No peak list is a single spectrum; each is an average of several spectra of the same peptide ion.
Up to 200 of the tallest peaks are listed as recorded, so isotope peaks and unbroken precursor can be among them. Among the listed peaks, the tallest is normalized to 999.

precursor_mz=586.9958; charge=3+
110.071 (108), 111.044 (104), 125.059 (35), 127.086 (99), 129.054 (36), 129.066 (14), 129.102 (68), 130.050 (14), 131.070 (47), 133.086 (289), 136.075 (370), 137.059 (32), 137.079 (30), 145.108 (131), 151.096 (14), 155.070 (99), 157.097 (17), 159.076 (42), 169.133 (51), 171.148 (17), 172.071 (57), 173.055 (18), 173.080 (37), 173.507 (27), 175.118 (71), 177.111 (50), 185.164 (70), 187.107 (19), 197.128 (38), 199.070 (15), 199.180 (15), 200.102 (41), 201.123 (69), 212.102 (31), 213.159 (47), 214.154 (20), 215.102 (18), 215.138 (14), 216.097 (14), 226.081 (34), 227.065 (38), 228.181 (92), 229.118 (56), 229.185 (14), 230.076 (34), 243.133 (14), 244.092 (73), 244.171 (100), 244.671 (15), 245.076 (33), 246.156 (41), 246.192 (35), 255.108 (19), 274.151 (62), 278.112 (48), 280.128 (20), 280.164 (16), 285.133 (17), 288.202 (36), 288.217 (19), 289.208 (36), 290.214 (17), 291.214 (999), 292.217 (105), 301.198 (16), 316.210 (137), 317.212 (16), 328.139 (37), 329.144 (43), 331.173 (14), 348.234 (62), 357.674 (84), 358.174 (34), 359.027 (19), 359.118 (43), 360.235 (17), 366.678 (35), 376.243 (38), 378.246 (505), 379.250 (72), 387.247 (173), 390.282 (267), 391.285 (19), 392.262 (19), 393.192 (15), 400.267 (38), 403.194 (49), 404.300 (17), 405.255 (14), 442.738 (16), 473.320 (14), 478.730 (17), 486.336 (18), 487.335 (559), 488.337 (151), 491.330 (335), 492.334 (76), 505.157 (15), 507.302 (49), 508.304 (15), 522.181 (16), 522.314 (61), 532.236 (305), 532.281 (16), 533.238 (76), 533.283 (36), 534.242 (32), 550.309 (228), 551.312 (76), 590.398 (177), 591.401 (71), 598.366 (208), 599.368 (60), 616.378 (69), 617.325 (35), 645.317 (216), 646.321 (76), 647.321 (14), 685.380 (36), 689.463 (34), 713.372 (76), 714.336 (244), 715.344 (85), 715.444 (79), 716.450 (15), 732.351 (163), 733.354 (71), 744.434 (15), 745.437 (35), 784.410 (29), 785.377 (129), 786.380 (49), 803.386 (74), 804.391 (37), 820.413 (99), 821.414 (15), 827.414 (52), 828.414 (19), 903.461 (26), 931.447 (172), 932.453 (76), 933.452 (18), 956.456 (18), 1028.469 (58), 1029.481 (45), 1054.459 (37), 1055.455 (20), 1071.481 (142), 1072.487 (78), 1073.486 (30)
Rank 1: (+144.10)-EEEISAQIVEPVK(+144.10), probability 0.99
Modifications: an iTRAQ 4-plex tag on the N-terminus and an iTRAQ 4-plex tag on K13; Formula: C72[13C]6H131N17[15N]2O26; Intensity explained: 43%; Bond coverage: 12 of 12; Order taken from the database: none
Ions assigned:
145.108 whole tag
244.171 y3++
244.671 y3++ iso1
246.156 a1
274.151 b1
291.214 y1
292.217 y1 iso1
390.282 y2
391.285 y2 iso1
403.194 b2
487.335 y3
488.337 y3 iso1
532.236 b3
533.238 b3 iso1
534.242 b3 iso2
598.366 y4-H2O
599.368 y4-H2O iso1
616.378 y4
617.325 a4
645.317 b4
646.321 b4 iso1
647.321 b4 iso2
714.336 b5-H2O
715.344 b5-H2O iso1
715.444 y5
716.450 y5 iso1
732.351 b5
733.354 b5 iso1
785.377 b6-H2O
786.380 b6-H2O iso1
803.386 b6
804.391 b6 iso1
903.461 a7
931.447 b7
932.453 b7 iso1
933.452 b7 iso2

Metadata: The sample analysed here came from Plasmodium falciparum. Tandem mass spectra were obtained by HCD.